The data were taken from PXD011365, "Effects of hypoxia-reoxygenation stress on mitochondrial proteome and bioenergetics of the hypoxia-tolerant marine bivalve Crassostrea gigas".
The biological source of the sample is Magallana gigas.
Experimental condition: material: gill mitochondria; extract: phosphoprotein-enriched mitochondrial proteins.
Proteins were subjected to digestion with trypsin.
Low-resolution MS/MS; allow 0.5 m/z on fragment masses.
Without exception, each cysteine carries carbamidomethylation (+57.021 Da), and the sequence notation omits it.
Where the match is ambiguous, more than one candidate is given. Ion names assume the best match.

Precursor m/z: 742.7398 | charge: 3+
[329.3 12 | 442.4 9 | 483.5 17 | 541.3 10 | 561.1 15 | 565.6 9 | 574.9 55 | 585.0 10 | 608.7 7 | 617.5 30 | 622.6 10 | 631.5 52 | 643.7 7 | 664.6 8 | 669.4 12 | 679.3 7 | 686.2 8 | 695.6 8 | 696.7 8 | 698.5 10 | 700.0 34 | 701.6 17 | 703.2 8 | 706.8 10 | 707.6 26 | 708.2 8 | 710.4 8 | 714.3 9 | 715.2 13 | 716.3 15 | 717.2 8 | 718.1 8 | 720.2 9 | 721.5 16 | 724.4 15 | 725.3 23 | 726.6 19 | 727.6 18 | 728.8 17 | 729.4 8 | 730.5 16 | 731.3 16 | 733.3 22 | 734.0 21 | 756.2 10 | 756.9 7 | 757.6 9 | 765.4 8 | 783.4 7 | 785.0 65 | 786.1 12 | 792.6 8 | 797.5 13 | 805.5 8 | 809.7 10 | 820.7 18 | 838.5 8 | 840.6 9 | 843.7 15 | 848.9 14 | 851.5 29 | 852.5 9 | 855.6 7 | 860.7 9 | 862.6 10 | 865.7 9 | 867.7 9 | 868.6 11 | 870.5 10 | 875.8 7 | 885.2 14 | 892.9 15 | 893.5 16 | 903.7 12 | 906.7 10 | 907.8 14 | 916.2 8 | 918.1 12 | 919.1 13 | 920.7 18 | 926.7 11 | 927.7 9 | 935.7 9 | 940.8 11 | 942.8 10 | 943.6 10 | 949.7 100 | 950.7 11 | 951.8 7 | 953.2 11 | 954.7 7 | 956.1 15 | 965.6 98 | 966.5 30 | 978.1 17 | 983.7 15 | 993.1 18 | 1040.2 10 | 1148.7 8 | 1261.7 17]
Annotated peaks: b16²⁺ at 949.7 | y9 at 965.6 | b9²⁺ at 574.9 | b10²⁺ at 631.5 | y9 M+1 at 966.5 | y8-NH3 at 851.5 | y13²⁺ at 734.0 | b17²⁺ at 978.1 | y9²⁺ at 483.5 | b10 at 1261.7 | b14²⁺ at 843.7 | y17²⁺ at 983.7 | b15²⁺ at 892.9 | y7 at 797.5 | y3 at 329.3 | y6 at 669.4 | y8 at 868.6 | y5 at 541.3 | y8-NH3 M+1 at 852.5 | y4 at 442.4 | b7-H2O at 855.6
ID: LFLDRDLM[Oxidation]QLPAQQVLGPR 99%
Monoisotopic mass: 2225.1991 Da
Precursor mass error: -0.7 ppm
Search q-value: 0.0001
Measured neutral mass: 2225.198 Da
Order not fixed by the main ion series: L1-F2, L3-D6, L7-Q9, P18-R19